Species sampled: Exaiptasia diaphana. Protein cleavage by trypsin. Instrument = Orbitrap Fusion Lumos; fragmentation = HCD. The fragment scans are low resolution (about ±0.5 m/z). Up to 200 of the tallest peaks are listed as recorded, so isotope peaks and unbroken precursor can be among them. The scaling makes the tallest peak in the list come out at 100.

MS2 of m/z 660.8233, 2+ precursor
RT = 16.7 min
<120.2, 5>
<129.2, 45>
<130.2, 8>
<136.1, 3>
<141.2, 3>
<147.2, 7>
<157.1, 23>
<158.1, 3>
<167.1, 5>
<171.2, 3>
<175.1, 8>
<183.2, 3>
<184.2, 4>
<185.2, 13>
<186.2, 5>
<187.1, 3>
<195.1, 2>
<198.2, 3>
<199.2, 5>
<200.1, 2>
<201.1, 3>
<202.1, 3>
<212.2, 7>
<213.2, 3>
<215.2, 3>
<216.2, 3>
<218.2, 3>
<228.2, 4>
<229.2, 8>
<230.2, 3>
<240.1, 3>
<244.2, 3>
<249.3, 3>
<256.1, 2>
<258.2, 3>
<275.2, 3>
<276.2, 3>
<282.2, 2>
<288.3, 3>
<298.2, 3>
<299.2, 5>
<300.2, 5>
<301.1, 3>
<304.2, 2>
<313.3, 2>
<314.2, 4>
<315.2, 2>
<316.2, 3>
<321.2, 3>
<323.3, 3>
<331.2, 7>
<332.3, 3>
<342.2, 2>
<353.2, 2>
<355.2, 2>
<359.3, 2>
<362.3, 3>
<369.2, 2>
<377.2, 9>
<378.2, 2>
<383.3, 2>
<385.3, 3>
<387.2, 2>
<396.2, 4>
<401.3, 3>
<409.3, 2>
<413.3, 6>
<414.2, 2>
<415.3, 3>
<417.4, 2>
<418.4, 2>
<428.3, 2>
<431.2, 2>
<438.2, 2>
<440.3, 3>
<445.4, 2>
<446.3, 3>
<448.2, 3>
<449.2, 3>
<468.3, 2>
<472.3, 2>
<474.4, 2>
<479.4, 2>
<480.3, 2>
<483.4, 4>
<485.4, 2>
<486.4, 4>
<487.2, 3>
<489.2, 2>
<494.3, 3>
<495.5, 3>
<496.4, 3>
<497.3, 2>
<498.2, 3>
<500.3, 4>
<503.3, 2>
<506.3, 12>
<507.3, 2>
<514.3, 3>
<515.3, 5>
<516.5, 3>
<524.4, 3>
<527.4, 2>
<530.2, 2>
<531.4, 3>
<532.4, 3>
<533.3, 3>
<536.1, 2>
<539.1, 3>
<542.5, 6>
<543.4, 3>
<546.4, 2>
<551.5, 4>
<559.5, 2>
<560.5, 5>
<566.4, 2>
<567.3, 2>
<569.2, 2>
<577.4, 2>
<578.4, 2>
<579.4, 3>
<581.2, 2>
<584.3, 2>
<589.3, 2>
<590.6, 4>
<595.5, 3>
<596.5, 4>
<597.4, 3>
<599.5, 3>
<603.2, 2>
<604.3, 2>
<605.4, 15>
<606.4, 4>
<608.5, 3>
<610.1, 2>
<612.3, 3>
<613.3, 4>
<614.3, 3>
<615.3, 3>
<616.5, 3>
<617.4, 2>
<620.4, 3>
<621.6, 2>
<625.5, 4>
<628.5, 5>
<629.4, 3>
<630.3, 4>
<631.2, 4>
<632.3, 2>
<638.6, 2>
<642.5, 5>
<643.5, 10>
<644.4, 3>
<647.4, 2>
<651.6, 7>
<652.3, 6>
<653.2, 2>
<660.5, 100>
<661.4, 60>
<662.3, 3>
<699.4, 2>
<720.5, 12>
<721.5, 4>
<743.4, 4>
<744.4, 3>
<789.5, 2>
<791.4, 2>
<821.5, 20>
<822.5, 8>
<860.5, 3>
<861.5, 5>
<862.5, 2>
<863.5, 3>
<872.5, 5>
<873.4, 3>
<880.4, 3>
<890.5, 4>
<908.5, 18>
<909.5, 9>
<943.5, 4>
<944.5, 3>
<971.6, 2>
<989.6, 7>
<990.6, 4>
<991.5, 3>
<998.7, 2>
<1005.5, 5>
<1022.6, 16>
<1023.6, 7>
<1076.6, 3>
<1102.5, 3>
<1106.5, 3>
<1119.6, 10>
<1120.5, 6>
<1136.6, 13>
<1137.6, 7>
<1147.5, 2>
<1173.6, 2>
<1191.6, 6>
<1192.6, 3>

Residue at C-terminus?
It is arginine (R).

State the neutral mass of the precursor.
1319.632 Da, i.e. (m/z − 1.00728) × 2.

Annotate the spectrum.
157.1: y1-H2O or a2
821.5: y7
908.5: y8
1022.6: y9
605.4: y5
185.2: b2
1136.6: y10
506.3: y4
720.5: y6
1119.6: y10-NH3
377.2: y3
909.5: y8 isotope
175.1: y1
822.5: y7 isotope
1023.6: y9 isotope
1137.6: y10 isotope
413.3: b4
1120.5: y10-NH3 isotope
299.2: b3
167.1: b2-H2O
1005.5: y9-NH3
890.5: y8-H2O
625.5: y11^2+
500.3: b5
606.4: y5 isotope
396.2: b4-NH3
721.5: y6 isotope
483.4: b5-NH3
276.2: y2
385.3: a4
378.2: y3 isotope
507.3: y4 isotope
282.2: b3-NH3
359.3: y3-H2O
472.3: a5
584.3: b6-NH3

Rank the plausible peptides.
{"ALNNSTDVETTR": "99%"}

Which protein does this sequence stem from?
Beta-catenin (A0A913WY16), residues 191 to 202.